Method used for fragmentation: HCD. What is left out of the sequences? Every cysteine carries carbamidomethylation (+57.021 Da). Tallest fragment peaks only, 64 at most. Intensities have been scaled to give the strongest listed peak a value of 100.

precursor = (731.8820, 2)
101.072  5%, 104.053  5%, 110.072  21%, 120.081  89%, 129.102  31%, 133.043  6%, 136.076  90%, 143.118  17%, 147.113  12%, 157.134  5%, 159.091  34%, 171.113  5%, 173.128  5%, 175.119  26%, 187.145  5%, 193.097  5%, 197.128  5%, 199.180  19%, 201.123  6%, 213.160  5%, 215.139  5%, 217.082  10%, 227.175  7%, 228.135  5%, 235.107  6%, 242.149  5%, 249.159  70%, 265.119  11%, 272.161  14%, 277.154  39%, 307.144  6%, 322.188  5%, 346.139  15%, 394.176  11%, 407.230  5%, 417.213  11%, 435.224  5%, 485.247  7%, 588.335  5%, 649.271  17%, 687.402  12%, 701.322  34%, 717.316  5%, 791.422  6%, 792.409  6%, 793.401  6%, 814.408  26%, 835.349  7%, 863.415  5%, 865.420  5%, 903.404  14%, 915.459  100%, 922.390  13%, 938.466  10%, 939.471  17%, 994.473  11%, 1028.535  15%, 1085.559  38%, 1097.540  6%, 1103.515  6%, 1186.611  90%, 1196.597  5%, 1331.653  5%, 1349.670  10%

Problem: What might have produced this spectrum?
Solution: IYTGITLSEYFR
Est. probability: 99%

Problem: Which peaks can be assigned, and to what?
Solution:
  120.08 imm F
  136.08 imm Y
  143.12 internal GI-CO
  171.11 internal GI
  173.13 internal LS-CO
  175.12 y1
  187.15 internal IT-CO
  197.13 internal IT-H2O
  201.12 internal LS
  215.14 internal IT
  217.08 internal SE
  249.16 a2
  265.12 internal YT
  272.16 internal TGI
  277.15 b2
  322.19 y2
  407.23 a4
  417.21 b4-H2O
  435.22 b4
  485.25 y3
  701.32 y5
  814.41 y6
  915.46 y7
  1028.54 y8
  1085.56 y9
  1186.61 y10
  1331.65 y11-H2O
  1349.67 y11